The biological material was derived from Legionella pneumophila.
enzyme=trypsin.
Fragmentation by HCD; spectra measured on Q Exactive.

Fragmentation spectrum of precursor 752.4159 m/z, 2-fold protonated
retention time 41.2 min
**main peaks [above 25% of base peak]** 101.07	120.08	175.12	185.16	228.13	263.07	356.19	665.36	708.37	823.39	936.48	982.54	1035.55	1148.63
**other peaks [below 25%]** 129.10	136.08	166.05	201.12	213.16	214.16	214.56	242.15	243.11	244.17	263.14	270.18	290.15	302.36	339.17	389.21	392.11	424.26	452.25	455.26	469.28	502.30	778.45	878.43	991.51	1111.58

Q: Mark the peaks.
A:
ion	m/z
y1	175.12
y5	708.37
y6	823.39
y7	936.48
y8	1035.55
y9	1148.63
b2	228.13
b3	356.19
b4	469.28
b3-NH3	339.17
b4-NH3	452.25
b7-H2O	778.45
int LV-CO	185.16
int LV	213.16
int QL-CO	214.16
int QL	242.15
int NQ	243.11
int NQLV	455.26
immonium Q	101.07
immonium Y	136.08

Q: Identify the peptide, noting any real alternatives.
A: LNQLVIDYLQER (prob. 0.99)